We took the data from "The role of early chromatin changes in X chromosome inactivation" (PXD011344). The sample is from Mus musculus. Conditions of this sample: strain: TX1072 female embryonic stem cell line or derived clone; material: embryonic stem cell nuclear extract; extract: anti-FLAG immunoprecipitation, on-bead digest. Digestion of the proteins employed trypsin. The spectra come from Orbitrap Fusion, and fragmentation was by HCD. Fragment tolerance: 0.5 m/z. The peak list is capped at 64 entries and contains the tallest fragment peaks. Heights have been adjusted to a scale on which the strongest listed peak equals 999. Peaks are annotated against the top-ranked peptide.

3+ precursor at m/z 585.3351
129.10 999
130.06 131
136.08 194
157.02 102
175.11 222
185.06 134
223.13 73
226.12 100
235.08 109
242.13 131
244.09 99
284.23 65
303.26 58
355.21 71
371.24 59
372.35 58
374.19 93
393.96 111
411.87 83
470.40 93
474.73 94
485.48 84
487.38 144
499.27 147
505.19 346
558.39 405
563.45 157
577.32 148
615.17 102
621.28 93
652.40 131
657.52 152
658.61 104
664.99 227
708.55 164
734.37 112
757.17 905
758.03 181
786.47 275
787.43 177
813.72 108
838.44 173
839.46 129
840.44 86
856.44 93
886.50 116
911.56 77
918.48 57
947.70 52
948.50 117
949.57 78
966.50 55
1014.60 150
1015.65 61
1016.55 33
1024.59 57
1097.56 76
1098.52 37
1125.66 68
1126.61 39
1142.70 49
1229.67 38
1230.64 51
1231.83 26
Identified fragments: 175.11: y1 +R, 303.26: y2 +K, 374.19: y3 +A, 487.38: y4 +L, 558.39: y5 +A, 657.52: y6 +V, 886.50: y8 +ND, 1014.60: y10 +GA, 1142.70: y11 +Q, 1229.67: y12 +S, 615.17: y12++, 664.99: y13++ +V, 708.55: y14++ +S, 757.17: y15++ +P, 505.19: y15+++, 813.72: y16++ +L, 242.13: b2 +KL, 1097.56: b11, 1125.66: y11-NH3, 470.40: y9-H2O++ or y4-NH3, 1015.65: y10 13C, 1098.52: b11 13C, 1126.61: y11-NH3 13C
Peptide call: KLPSVSQGANDVALAKR [99%]
Modified residues: none | Share of listed intensity explained: 42% | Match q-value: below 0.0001 | From protein: Cytospin-A (Specc1l, Q2KN98) | Observed mass: 1752.983 Da | Order taken from the database: G8-A9, N10-D11